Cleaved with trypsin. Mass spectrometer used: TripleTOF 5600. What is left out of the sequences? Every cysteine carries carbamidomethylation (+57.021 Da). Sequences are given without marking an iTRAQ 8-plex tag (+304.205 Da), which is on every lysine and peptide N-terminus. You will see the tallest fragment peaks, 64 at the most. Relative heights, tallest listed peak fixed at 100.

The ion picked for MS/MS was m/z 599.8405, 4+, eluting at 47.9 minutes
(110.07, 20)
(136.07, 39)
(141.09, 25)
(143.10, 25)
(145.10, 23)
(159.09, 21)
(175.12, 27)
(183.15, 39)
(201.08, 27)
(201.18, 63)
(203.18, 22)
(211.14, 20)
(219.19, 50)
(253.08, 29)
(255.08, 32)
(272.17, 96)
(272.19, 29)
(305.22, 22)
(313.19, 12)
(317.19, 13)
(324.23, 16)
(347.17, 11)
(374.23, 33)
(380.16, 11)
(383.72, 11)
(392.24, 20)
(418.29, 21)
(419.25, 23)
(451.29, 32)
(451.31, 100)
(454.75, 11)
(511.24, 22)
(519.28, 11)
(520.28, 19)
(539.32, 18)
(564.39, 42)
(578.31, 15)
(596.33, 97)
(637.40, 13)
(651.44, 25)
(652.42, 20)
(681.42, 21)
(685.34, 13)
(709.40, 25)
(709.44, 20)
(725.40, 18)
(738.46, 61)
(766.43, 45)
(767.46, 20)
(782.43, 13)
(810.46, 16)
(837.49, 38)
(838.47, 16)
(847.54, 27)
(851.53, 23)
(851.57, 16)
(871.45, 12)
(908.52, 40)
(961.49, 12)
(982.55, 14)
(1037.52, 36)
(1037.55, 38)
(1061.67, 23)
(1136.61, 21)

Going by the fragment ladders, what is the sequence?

Given a precursor m/z of 599.8405 and a charge of 4+, the neutral mass equals 2395.333 Da.

Reading from the C-terminal end, the y series starts at water plus a proton (19.018):
y1 451.31: +432.29 = K(+304.21)
y2 564.39: +113.08 = L/I
y4 738.46: +174.07 = perhaps S + S
y 1061.67: +323.21 = unidentified residues
From the final y ion to the whole peptide (MH+): 1334.67 = unidentified residues

b series | from N-terminus | start H+ (1.007):
b1 392.24: +391.23 = S with the terminal +304.21
b2 539.32: +147.08 = F
b3 596.33: +57.01 = G
b5 766.43: +170.10 = possibly A + V, or G + L/I
b7 908.52: +142.09 = perhaps A + A
b8 1037.55: +129.03 = E
b9 1136.61: +99.06 = V

Joining the ladders at b 1136.61 and y 1061.67: 199.07 = unidentified residues

What the steps support is SFG<170.10><142.09>EV<199.07><323.21><174.07>LK; they leave the rest open. Any L could be I.

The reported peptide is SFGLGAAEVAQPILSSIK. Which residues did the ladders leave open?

170.10 Da is LG, whose residues add up to 170.106.
142.09 Da is AA, whose residues add up to 142.074.
199.07 Da is AQ, whose residues add up to 199.096.
323.21 Da is PIL, whose residues add up to 323.221.
174.07 Da is SS, whose residues add up to 174.064.
The peptide's calculated mass is 2395.394 Da.

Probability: 0.99
Annotated peaks: 451.31 [y1], 564.39 [y2], 651.44 [y3], 738.46 [y4], 851.57 [y5], 1061.67 [y7], 392.24 [b1], 539.32 [b2], 596.33 [b3], 709.44 [b4], 766.43 [b5], 837.49 [b6], 908.52 [b7], 1037.55 [b8], 1136.61 [b9], 578.31 [b3-18], 681.42 [a4], 313.19 [int(LGAA)], 324.23 [int(PIL)]